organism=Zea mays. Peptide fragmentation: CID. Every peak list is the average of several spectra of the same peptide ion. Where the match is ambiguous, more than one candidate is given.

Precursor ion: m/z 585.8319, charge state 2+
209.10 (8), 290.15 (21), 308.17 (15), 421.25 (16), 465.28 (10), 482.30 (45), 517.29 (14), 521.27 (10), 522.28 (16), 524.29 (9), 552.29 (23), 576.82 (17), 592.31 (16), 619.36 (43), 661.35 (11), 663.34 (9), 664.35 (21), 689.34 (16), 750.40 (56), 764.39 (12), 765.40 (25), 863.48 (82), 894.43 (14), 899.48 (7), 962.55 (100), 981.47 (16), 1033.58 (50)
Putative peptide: HAVIMHPLPR
Reliability: 99%
Also possible: none close
Elemental formula: C53H87N17O11S; Calculated monoisotopic mass: 1169.6492 Da; Explained intensity: 80%; Cleavages seen: 7 of 9; Order taken from the database: P7-L8, P9-R10
Marked peaks: y8+ at 962.55 | y7+ at 863.48 | y6+ at 750.40 | y9+ at 1033.58 | y4+ at 482.30 | y5+ at 619.36 | b5+ at 552.29 | b3-H2O+ at 290.15 | prec-H2O++ at 576.82 | b4+ at 421.25 | b6+ at 689.34 | b3+ at 308.17 | y9++ at 517.29 | a6+ at 661.35 | y4-NH3+ at 465.28 | a5+ at 524.29 | b2+ at 209.10 | b8+ at 899.48